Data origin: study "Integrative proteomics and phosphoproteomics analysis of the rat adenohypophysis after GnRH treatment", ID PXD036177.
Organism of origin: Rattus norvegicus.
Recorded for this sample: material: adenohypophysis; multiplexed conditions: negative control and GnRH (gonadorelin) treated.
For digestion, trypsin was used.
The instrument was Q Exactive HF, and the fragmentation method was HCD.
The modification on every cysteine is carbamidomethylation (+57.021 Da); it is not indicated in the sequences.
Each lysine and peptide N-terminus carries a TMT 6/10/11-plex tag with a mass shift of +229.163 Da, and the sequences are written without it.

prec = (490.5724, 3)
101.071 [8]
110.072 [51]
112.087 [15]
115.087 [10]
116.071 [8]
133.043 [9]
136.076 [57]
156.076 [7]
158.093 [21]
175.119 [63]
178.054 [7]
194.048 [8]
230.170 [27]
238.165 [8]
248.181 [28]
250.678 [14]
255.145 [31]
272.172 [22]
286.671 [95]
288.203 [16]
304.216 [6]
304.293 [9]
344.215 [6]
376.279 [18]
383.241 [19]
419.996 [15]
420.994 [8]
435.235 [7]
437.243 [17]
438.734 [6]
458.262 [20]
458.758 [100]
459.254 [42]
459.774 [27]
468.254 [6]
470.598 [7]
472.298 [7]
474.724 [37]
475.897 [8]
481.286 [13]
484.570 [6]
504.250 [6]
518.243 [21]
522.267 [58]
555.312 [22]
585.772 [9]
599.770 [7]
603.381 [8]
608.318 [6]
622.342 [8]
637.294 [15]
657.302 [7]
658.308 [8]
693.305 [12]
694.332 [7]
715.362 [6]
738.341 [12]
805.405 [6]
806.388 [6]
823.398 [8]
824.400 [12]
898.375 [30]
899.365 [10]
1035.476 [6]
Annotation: 175.119 y1+ | 272.172 y2+ | 435.235 y3+ | 522.267 y4+ | 637.294 y5+ | 738.341 y6+ | 898.375 y7+ | 286.671 b3++ | 474.724 b6++ | 1035.476 b7+ | 518.243 b7++ | 599.770 b8++ | 158.093 y1-NH3+ | 255.145 y2-NH3+ | 555.312 b3-NH3+ | 484.570 parent-H2O+++ | 112.087 Imm-R-NH3 | 133.043 Imm-C(cam) | 136.076 Imm-Y | 230.170 intact tag
Rank 1: RADCTDSYPR 99%
Mods: only the fixed ones
Error: +1.5 ppm
Protein: Tetratricopeptide repeat protein 17 (Ttc17, B5DEL3)
Taxon: Rattus norvegicus